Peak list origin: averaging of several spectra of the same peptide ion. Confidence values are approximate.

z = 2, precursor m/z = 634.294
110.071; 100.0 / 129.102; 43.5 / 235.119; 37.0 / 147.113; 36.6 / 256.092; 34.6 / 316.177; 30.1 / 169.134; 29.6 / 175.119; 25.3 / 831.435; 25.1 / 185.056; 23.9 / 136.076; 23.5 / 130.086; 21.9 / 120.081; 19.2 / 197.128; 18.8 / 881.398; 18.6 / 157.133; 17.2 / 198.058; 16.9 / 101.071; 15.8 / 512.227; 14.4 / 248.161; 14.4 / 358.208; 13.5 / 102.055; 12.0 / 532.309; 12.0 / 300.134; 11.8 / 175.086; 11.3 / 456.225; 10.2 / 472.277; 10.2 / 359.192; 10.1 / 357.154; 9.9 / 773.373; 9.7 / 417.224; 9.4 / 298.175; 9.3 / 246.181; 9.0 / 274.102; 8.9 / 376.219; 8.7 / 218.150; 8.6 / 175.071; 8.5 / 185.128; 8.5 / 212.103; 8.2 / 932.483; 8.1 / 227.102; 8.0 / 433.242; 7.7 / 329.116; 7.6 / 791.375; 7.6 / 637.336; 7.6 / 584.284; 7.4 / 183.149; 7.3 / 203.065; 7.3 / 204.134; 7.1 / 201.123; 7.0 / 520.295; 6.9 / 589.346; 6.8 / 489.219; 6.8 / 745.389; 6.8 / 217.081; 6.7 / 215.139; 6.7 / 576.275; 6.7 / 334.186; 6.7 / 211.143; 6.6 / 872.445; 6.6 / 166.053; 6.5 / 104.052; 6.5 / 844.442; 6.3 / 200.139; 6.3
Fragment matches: y(1) +K (147.113); y(2) +A (218.150); y(4) +NT (433.242); y(6) +GF (637.336); y(8) +N(deam)E (881.398); b(2) +DS (203.065); b(3) +A (274.102); y(1)-H2O (129.102); y(1)-NH3 (130.086); y(2)-H2O (200.139); y(2)-NH3 (201.123); b(2)-H2O (185.056); b(3)-H2O (256.092); a(2) (175.071); immonium E (102.055); immonium F (120.081)
Putative peptide: DSAIN(deam)EGFNTAK
Confidence: confident
Alternative assignments: n/a
Modifications: deamidation on N5 | Formula: C53H82N14O22 | Explained intensity: 29% | Backbone bonds with an ion: 7 of 11 | Protein match: Putative acyl-CoA thioester hydrolase YbhC (ybhC, P46130) | Protein positions: 361-372 | Organism: Escherichia coli

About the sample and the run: The specimen is from Escherichia coli. The fragmentation method was HCD.